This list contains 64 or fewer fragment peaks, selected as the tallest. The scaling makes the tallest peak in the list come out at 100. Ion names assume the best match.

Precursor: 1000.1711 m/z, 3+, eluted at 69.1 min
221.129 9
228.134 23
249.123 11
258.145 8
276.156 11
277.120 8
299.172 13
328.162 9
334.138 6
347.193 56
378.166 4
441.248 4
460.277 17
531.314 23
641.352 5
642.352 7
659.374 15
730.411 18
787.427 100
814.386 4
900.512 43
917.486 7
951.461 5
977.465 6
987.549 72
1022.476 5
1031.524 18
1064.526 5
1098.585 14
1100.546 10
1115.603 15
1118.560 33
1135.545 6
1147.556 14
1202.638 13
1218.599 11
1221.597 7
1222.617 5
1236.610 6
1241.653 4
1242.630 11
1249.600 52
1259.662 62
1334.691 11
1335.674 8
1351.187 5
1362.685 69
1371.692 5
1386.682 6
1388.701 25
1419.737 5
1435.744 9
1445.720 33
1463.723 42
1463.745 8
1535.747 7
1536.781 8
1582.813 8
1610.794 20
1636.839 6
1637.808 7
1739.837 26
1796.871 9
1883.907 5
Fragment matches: 276.156 (y2); 347.193 (y3); 460.277 (y4); 531.314 (y5); 659.374 (y6); 730.411 (y7); 787.427 (y8); 900.512 (y9); 987.549 (y10); 1115.603 (y11); 1202.638 (y12); 1259.662 (y13); 1388.701 (y14); 1636.839 (y16); 228.134 (b2); 299.172 (b3); 917.486 (b8); 1031.524 (b9); 1118.560 (b10); 1249.600 (b11); 1362.685 (b12); 1463.723 (b13); 1610.794 (b14); 1739.837 (b15); 1796.871 (b16); 1883.907 (b17); 258.145 (y2-H2O); 641.352 (y6-H2O); 642.352 (y6-NH3); 1098.585 (y11-NH3); 1241.653 (y13-H2O); 1242.630 (y13-NH3); 1371.692 (y14-NH3); 1100.546 (b10-H2O); 1445.720 (b13-H2O); 1221.597 (a11); 1334.691 (a12); 1435.744 (a13); 1582.813 (a14); 221.129 (int(TF-CO)); 249.123 (int(TF)); 277.120 (int(FE)); 328.162 (int(GAQA)); 334.138 (int(FEG)); 378.166 (int(TFE))
ID: NLAGLYRENSMLTFEGSQSLGAQAIAEK (very high)
Modifications: none | Molecular formula: C129H208N36O44S | Bond coverage: 21 of 27 | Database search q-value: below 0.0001 | Source protein: Nuclear transport factor 2 (SMACR_03394, A0A8S8ZU32) | Location: 26-53 | Precursor neutral mass: 2997.491 Da | Residues whose order the peaks leave open: N1-L2, G4-E8, E27-K28

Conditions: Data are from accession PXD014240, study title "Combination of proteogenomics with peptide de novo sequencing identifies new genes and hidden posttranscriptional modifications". Sample: Sordaria macrospora. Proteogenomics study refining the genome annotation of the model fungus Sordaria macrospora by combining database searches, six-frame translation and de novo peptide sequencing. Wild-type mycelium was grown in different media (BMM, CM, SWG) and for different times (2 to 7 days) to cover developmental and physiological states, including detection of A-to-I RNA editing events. The sample: strain: R19027 (wild type); genotype: wild type; genome: PRJNA391581; material: mycelium; time: 7 days; medium: BMM liquid medium; method: trypsin digestion, pH 8. The peptides come from proteins digested with trypsin.